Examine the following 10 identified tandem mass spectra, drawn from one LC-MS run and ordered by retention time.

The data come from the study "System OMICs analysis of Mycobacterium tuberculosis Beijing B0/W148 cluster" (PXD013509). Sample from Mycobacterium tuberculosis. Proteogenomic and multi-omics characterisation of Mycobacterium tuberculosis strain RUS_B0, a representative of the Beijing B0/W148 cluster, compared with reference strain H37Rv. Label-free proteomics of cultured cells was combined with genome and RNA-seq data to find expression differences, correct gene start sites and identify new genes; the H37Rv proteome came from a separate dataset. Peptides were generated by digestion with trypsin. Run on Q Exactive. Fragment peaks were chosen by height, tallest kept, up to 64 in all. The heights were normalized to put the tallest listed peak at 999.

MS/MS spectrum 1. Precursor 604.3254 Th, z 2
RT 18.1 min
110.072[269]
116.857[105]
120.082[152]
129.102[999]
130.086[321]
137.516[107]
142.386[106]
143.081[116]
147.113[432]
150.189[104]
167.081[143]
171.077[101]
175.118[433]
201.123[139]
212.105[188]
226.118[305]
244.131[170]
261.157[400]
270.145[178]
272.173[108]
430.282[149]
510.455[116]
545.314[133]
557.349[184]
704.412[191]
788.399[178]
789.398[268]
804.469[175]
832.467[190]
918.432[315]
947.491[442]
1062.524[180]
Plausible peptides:
#1 RVTVTFQDNK: 99%
Molecular formula: C52H86N16O17
Observed mass: 1206.636 Da
Residues whose order the peaks leave open: R1-T5
Matched peaks: 120.082: Imm-F | 129.102: y1-H2O | 130.086: y1-NH3 | 147.113: y1 | 244.131: y2-NH3 | 261.157: y2 | 557.349: b5 | 704.412: b6 | 832.467: b7 | 947.491: b8

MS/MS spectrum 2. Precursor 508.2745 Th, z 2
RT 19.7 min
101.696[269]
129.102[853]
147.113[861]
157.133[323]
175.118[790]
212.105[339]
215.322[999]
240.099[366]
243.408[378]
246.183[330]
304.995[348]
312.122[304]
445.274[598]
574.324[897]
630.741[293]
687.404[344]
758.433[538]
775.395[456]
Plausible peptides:
#1 QEALEAAGVK: 99%
Molecular formula: C43H74N12O16
Observed mass: 1014.534 Da
Residues whose order the peaks leave open: Q1-E2, A6-G8
Matched peaks: 129.102: y1-H2O | 147.113: y1 | 240.099: b2-H2O | 246.183: y2 | 312.122: b3-NH3 | 445.274: y5 | 574.324: y6 | 687.404: y7 | 758.433: y8

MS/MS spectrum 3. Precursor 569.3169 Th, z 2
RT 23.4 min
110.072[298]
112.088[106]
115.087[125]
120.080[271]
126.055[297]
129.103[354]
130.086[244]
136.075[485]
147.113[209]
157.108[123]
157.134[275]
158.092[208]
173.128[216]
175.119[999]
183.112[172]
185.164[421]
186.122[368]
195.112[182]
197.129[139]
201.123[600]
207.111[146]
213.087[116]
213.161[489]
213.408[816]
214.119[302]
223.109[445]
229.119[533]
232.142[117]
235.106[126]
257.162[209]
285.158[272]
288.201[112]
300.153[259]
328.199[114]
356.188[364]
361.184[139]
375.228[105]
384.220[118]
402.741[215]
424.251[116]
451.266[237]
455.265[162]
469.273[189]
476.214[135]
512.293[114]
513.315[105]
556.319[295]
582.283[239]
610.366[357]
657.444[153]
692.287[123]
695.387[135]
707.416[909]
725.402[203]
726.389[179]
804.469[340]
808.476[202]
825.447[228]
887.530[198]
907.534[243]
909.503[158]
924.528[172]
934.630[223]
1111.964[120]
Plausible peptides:
#1 LDALNVHEVK: 99%
Molecular formula: C50H84N14O16
Observed mass: 1136.619 Da
Residues whose order the peaks leave open: L1-D2, N5-V6, E8-V9
Matched peaks: 110.072: Imm-H | 129.103: y1-H2O | 130.086: y1-NH3 | 147.113: y1 | 201.123: a2 | 229.119: b2 | 300.153: b3 | 375.228: y3 | 455.265: y8²⁺ | 512.293: y4 | 725.402: y6 | 909.503: y8

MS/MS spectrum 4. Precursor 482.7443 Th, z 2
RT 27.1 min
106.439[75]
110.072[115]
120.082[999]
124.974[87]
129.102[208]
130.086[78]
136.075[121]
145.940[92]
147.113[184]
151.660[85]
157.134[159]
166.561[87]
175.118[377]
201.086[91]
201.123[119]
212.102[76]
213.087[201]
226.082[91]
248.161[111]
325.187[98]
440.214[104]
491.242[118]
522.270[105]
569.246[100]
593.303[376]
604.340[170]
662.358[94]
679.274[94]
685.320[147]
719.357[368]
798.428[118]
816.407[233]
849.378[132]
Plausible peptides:
#1 FPDLNETK at M+1: 90%
Molecular formula: C43H66N10O15
Observed mass: 963.474 Da (M+1 peak)
Residues whose order the peaks leave open: N5-E6
Matched peaks: 120.082: Imm-F | 129.102: y1-H2O | 130.086: y1-NH3 | 147.113: y1 | 213.087: int. PD | 248.161: y2 | 440.214: int. PDLN | 491.242: y4 | 604.340: y5 | 719.357: y6 | 816.407: y7

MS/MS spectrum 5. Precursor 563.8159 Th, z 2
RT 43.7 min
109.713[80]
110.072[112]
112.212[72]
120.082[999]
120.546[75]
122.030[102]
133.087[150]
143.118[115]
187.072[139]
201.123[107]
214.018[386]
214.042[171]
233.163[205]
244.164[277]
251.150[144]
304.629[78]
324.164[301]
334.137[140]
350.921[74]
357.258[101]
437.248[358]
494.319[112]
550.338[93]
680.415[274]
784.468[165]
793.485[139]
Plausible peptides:
#1 ADFISVHLPK: 90%
Molecular formula: C53H83N13O14
Observed mass: 1125.617 Da
Residues whose order the peaks leave open: A1-D2, S5-L8, P9-K10
Matched peaks: 110.072: Imm-H | 120.082: Imm-F | 187.072: b2 | 201.123: int. IS | 244.164: y2 | 251.150: int. HL | 324.164: int. SVH | 334.137: b3 | 437.248: int. ISVH | 680.415: y6 | 793.485: y7

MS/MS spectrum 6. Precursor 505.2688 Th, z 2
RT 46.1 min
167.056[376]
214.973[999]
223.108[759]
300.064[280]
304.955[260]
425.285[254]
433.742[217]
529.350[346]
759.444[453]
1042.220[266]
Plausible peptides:
#1 SYTEALIGR: 90%
Molecular formula: C44H72N12O15
Observed mass: 1008.523 Da
Residues whose order the peaks leave open: S1-Y2, T3-E4, A5-R9
Matched peaks: 223.108: a2 | 529.350: y5 | 759.444: y7

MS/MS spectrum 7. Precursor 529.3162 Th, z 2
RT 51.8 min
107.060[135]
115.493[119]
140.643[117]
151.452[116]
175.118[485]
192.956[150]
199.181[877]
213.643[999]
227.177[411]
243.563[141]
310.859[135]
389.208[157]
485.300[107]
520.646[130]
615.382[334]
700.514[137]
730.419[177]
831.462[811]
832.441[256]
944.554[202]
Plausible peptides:
#1 ILTDLLVDR: 99%
Molecular formula: C47H84N12O15
Observed mass: 1056.618 Da
Residues whose order the peaks leave open: V7-D8
Matched peaks: 175.118: y1 | 199.181: a2 | 227.177: b2 | 389.208: y3 | 615.382: y5 | 730.419: y6 | 831.462: y7 | 944.554: y8

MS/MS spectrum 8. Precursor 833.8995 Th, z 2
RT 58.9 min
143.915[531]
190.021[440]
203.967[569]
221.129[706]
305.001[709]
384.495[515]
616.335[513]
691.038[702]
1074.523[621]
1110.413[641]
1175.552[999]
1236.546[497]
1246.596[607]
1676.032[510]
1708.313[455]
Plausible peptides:
#1 TFTAATDDEVDAAIAR: 90%
Molecular formula: C70H111N19O28
Observed mass: 1665.784 Da
Residues whose order the peaks leave open: T1-A4, D7-V10, D11-R16
Matched peaks: 221.129: a2 | 616.335: y6 | 1074.523: y10 | 1175.552: y11 | 1246.596: y12

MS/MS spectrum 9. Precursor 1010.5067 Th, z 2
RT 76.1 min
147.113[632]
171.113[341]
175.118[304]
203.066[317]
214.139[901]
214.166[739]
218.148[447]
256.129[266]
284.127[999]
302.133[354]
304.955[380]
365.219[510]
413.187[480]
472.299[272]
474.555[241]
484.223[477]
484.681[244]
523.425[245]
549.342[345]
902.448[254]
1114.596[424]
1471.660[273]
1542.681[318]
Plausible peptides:
#1 DSVFEQSALHDLEALFAK: 90%
Molecular formula: C91H138N22O30
Observed mass: 2018.999 Da
Residues whose order the peaks leave open: D1-S2, F4-E13
Matched peaks: 147.113: y1 | 203.066: b2 | 218.148: y2 | 284.127: b3-H2O | 302.133: b3 | 365.219: y3 | 549.342: y5 | 1471.660: b13 | 1542.681: b14

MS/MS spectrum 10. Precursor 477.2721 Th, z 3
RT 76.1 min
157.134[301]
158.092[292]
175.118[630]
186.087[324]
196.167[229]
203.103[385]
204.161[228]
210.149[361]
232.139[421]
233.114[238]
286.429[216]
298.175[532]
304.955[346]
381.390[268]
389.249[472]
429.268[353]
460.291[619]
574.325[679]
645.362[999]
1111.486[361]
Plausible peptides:
#1 TTILQDIANAITR: 99%
Molecular formula: C61H108N18O21
Observed mass: 1428.794 Da
Residues whose order the peaks leave open: Q5-I7, I11-T12
Matched peaks: 158.092: y1-NH3 | 175.118: y1 | 186.087: int. AN | 203.103: b2 | 298.175: b3-H2O | 389.249: y3 | 429.268: b4 | 460.291: y4 | 574.325: y5 | 645.362: y6